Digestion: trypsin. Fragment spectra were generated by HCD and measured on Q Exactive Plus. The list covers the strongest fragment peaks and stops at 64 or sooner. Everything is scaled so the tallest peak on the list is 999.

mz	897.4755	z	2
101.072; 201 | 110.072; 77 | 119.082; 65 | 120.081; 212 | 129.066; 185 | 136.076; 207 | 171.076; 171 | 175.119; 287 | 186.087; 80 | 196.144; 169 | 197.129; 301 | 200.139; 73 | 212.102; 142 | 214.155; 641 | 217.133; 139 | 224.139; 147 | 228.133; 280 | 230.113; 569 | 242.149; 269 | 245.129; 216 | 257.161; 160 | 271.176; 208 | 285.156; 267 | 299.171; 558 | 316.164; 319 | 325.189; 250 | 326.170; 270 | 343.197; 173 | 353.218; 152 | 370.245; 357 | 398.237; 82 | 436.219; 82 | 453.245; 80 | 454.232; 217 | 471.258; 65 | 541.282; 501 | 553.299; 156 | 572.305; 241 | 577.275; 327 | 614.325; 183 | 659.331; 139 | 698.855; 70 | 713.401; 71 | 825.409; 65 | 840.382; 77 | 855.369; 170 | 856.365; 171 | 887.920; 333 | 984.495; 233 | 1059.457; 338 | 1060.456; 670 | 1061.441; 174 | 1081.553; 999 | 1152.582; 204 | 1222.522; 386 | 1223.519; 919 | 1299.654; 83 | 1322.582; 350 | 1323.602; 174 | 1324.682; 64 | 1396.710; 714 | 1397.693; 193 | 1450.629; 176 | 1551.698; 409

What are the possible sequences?
LGGAVPFAPPEVSPEQAK
Posterior probability: 0.99

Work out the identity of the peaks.
572.305 [y5], 659.331 [y6], 984.495 [y9], 1081.553 [y10], 541.282 [y10²⁺], 1152.582 [y11], 1299.654 [y12], 1396.710 [y13], 698.855 [y13²⁺], 228.133 [b3], 299.171 [b4], 398.237 [b5], 713.401 [b8], 200.139 [a3], 271.176 [a4], 370.245 [a5], 186.087 [int. GGA], 285.156 [int. GGAV], 316.164 [int. PFA], 325.189 [int. GAVP], 326.170 [int. PEV], 101.072 [Imm-Q], 120.081 [Imm-F]

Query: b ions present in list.
b3, b4, b5 and b8.

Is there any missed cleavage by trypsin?
Missed cleavages: none.

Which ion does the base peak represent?
That's y10 at m/z 1081.553, in other words the last 10 residues (PPEVSPEQAK), charge 1+.

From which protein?
Uncharacterized protein FLJ45252 (Q6ZSR9), residues 81 to 98.